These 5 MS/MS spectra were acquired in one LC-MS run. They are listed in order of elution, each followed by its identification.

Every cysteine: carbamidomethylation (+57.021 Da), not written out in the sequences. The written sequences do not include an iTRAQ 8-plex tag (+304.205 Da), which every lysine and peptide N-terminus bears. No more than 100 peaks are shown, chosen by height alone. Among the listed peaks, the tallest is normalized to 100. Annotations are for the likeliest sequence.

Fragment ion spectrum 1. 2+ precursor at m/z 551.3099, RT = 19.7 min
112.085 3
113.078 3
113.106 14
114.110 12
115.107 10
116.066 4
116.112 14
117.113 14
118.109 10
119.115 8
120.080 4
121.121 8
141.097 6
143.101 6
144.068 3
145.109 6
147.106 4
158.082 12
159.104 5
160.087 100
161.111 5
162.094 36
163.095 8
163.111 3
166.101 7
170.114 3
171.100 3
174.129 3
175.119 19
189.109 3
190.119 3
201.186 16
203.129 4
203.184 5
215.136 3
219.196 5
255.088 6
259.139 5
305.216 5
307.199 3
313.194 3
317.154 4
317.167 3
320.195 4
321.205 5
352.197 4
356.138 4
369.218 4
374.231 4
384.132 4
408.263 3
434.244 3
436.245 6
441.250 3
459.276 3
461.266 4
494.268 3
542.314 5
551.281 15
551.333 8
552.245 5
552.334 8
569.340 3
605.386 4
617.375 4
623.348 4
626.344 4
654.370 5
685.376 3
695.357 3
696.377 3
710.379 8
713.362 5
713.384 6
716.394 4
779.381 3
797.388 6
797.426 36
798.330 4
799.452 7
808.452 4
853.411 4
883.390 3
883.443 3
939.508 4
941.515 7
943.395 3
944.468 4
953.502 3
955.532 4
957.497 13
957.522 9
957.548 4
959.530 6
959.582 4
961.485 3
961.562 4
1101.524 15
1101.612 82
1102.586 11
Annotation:
ion	m/z
y1 +R	175.119
y5	623.348
y6 +S	710.379
b3 +SSF	626.344
b4 +S	713.384
y2-NH3	259.139
b2-H2O	461.266
b4-H2O	695.357
b5-H2O	808.452
prec-H2O++	542.314
reporter ion	113.106
reporter ion	114.110
reporter ion	115.107
reporter ion	116.112
reporter ion	117.113
reporter ion	118.109
reporter ion	119.115
reporter ion	121.121
Leading candidate: SSFSITR, probability 90%
Modified residues: only the fixed ones | Order not shown by the fragments: I5-T6

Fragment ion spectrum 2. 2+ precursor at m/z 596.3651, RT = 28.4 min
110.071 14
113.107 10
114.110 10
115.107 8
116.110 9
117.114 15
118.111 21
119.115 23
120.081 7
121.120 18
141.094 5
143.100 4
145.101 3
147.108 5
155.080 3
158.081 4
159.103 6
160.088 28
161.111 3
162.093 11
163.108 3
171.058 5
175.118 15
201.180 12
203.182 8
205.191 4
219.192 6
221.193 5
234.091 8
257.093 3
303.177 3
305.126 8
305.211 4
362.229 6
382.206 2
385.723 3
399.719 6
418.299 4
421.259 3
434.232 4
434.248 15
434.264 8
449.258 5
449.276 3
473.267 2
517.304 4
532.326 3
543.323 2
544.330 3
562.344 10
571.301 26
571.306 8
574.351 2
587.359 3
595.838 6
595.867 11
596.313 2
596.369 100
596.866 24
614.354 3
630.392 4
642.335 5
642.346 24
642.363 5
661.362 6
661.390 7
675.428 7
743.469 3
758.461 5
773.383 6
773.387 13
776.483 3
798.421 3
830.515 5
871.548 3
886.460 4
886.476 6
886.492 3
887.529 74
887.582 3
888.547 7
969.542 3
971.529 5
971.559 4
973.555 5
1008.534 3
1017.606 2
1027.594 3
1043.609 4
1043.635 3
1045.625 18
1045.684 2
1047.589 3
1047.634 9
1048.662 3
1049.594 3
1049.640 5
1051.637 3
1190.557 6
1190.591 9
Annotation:
ion	m/z
y1 +R	175.118
y2 +Q	303.177
y4 +TL	517.304
y5 +L	630.392
y6 +L	743.469
y7 +S	830.515
b1 +G	362.229
b2 +S	449.258
b3 +L	562.344
b4 +L	675.428
b5 +T	776.483
b7 +LQ	1017.606
b3-H2O	544.330
b5-H2O	758.461
b6-H2O	871.548
a2	421.259
prec-H2O++	587.359
prec++	596.369
cleaved tag	305.211
reporter ion	113.107
reporter ion	114.110
reporter ion	115.107
reporter ion	116.110
reporter ion	117.114
reporter ion	118.111
reporter ion	119.115
reporter ion	121.120
prec++ iso1	596.866
Leading candidate: GSLLTLQR, probability 90%
Modified residues: only the fixed ones | Order not shown by the fragments: none

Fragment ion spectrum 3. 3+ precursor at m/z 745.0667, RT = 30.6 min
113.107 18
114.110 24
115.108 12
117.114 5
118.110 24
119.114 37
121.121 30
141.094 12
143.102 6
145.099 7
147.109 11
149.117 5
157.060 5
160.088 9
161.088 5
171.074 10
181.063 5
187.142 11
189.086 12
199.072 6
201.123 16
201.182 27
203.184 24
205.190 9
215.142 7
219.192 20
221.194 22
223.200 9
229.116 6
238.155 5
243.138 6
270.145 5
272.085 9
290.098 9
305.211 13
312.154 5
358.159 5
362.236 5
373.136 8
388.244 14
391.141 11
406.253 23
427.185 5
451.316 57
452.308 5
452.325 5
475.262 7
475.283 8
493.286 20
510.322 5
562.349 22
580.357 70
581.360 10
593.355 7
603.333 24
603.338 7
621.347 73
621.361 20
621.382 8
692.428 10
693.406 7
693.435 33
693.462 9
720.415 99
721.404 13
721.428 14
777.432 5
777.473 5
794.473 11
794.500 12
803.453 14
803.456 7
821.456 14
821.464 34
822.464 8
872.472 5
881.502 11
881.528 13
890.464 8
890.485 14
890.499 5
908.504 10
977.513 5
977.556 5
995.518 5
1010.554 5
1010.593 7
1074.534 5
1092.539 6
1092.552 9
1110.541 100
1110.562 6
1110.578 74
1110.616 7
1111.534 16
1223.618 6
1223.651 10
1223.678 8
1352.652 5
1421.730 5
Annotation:
ion	m/z
y1 +K	451.316
y2 +E	580.357
y3 +L	693.435
y4 +T	794.500
y5 +S	881.528
y6 +E	1010.554
b1 +T	406.253
b2 +S	493.286
b3 +Q	621.347
b4 +V	720.415
b5 +T	821.464
b6 +S	908.504
b7 +S	995.518
b8 +D	1110.562
b9 +L	1223.651
b10 +E	1352.652
y2-H2O	562.349
y4-NH3	777.473
b2-H2O	475.283
b3-H2O	603.338
b5-H2O	803.456
b6-H2O	890.485
b7-H2O	977.513
b8-H2O	1092.552
b11-H2O	1421.730
a3	593.355
int. TS-H2O	171.074
int. TS	189.086
int. VT	201.123
int. DL	229.116
int. SSD-H2O	272.085
int. SSD	290.098
int. DLE	358.159
int. TSSD	391.141
cleaved tag	305.211
reporter ion	113.107
reporter ion	114.110
reporter ion	115.108
reporter ion	117.114
reporter ion	118.110
reporter ion	119.114
reporter ion	121.121
y2 iso1	581.360
b5 iso1	822.464
Leading candidate: TSQVTSSDLESTLEK, probability 99%
Modified residues: only the fixed ones | Order not shown by the fragments: none

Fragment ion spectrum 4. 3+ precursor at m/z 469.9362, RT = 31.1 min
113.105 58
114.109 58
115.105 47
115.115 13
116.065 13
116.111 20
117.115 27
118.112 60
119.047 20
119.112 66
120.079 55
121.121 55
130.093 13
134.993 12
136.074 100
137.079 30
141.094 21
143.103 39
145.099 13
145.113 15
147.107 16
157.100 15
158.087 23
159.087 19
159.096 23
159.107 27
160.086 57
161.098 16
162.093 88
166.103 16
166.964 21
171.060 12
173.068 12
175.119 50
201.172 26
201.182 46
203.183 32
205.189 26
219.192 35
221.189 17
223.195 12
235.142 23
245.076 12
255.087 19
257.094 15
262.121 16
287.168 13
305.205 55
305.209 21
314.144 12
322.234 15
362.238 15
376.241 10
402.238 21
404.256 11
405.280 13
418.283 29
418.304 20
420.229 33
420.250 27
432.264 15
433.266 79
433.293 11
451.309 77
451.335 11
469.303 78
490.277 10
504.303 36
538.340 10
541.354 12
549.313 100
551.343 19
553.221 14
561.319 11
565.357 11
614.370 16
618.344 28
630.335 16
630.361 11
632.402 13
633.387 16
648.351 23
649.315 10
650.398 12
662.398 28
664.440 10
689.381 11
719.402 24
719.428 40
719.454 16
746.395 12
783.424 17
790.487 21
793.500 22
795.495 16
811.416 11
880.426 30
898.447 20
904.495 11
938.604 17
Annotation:
ion	m/z
y1 +R	175.119
y3 +NL	402.238
y4 +F	549.313
y5 +L	662.398
y6 +G	719.428
y8 +NA	904.495
b1 +Q	433.266
b2 +A	504.303
b3 +N	618.344
b4 +A	689.381
b5 +G	746.395
a1	405.280
int. ANAG	314.144
cleaved tag	305.209
reporter ion	113.105
reporter ion	114.109
reporter ion	115.105
reporter ion	115.115
reporter ion	116.111
reporter ion	117.115
reporter ion	118.112
reporter ion	119.112
reporter ion	121.121
Leading candidate: QANAGLFNLR, probability 99%
Modified residues: only the fixed ones | Order not shown by the fragments: N8-L9

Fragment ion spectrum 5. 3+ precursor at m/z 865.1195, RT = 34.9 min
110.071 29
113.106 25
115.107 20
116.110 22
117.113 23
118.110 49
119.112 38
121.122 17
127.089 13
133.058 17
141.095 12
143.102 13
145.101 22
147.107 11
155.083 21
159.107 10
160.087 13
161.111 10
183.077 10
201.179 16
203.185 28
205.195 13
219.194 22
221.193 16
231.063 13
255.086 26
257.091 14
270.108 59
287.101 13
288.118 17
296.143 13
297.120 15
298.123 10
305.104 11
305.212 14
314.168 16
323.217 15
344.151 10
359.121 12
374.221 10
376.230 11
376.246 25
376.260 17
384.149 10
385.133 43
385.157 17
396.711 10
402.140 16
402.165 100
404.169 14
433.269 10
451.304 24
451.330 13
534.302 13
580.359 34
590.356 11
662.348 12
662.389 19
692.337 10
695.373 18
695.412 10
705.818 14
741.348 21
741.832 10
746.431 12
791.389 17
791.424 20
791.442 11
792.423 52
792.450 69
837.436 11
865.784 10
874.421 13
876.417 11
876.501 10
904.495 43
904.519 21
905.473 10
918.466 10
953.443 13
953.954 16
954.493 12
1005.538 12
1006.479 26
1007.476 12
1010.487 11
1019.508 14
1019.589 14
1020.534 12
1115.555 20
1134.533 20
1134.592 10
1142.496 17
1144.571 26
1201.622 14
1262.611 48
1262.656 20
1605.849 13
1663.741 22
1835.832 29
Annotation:
ion	m/z
y2 +EK	580.359
y4 +PD	792.450
y6 +NL	1019.589
b1 +A	376.246
b2 +G	433.269
b4 +TQ	662.389
b5 +E	791.424
b6 +L	904.495
b9 +DDQ	1262.611
y8-NH3	1201.622
cleaved tag	305.212
reporter ion	113.106
reporter ion	115.107
reporter ion	116.110
reporter ion	117.113
reporter ion	118.110
reporter ion	119.112
reporter ion	121.122
Leading candidate: AGTQELDDQIQANLPDEK, probability 99%
Modified residues: only the fixed ones | Order not shown by the fragments: T3-Q4, D7-Q9, I10-A12, N13-L14, P15-D16, E17-K18

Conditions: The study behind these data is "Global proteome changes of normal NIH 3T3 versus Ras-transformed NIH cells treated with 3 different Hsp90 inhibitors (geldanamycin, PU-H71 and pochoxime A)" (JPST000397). Sample from Mus musculus. An isogenic pair of normal and Ras-transformed NIH-3T3 mouse fibroblasts was used to test how three chemically different Hsp90 inhibitors (geldanamycin, PU-H71, pochoxime A) change the proteome, and whether transformed cells are more sensitive. Cells were treated at IC25 doses or with DMSO for 24 h, and the eight conditions were multiplexed with iTRAQ 8-plex in three biological experiments, each fractionated before LC-MS/MS. Sample details: material: cultured fibroblast cells; time: 24 h treatment; medium: DMEM with 10% fetal bovine serum; mixed in run: normal NIH-3T3 and Ras-transformed NIH-3T3 cells treated with vehicle (DMSO), geldanamycin, PU-H71 or pochoxime A. Cleavage enzyme: trypsin. For these measurements the instrument was TripleTOF 5600.